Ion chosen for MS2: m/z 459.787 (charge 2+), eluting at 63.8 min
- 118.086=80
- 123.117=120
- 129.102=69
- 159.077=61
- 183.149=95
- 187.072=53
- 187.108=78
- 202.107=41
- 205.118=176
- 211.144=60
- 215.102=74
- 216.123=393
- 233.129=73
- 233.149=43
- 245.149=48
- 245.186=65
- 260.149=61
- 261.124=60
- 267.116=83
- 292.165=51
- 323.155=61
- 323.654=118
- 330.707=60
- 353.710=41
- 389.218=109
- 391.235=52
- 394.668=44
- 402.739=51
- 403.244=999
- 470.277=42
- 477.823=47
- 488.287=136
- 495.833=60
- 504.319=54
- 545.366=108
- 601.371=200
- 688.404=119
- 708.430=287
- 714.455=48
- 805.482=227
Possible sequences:
1) LPYKVLSV - 99%
Mods: none
Calculated mass: 917.5586 Da
Share of listed intensity explained: 65%
Bonds covered: 6 of 7
Source protein: Ubiquitin-fold modifier 1 (UFM1, P61960)
Protein positions: 16-23
Species: Homo sapiens
Neutral mass: 917.559 Da
Order not shown by the fragments: K4-V5
Annotated peaks: 118.086 [y1], 183.149 [a2], 187.108 [y2-18], 205.118 [y2], 211.144 [b2], 233.129 [int. PY-28], 261.124 [int. PY], 292.165 [int. YK], 389.218 [int. PYK], 391.235 [int. YKV], 403.244 [y7^2], 488.287 [int. PYKV], 504.319 [int. YKVL], 545.366 [y5], 601.371 [b5], 688.404 [int. PYKVLS], 708.430 [y6], 714.455 [b6], 805.482 [y7]

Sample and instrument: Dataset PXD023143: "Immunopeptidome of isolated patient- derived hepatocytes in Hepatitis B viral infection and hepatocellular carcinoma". In terms of species, the sample is from Homo sapiens. Conditions of this sample: extract: HLA-I bound peptides (immunoprecipitation). Data were acquired on peptides that had not been treated with a protease. Precursors were fragmented using HCD; instrument: Orbitrap Fusion Lumos.